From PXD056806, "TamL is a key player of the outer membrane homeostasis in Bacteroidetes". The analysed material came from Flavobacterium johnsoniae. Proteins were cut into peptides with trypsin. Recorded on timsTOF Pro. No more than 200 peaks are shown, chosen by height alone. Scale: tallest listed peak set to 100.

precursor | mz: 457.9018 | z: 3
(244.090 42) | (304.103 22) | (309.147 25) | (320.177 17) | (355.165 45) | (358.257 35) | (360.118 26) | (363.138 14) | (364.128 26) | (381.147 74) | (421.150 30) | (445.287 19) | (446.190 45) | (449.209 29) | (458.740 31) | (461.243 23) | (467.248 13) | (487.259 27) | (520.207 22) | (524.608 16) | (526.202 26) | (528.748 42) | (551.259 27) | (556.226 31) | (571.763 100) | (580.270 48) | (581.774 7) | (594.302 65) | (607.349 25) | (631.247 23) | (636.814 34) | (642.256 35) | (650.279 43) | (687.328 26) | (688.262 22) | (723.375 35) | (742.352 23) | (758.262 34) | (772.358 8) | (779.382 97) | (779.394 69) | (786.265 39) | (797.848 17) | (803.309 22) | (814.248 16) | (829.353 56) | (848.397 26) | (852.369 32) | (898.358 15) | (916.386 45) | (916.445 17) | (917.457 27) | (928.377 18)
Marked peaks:
m/z 607.35: y5
m/z 779.39: y7 +GD
m/z 916.45: y8 +H
m/z 580.27: y10 2+ +NE
m/z 636.81: y11 2+ +L
m/z 571.76: y10-NH3 2+
ID: VLNEHGDYSPLK
Chance of being right: 0.90
Mods: none | Calculated mass: 1370.6830 Da | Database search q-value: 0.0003 | Neutral mass: 1370.684 Da | Stretches of unproven order: N3-E4, G6-D7, Y8-K12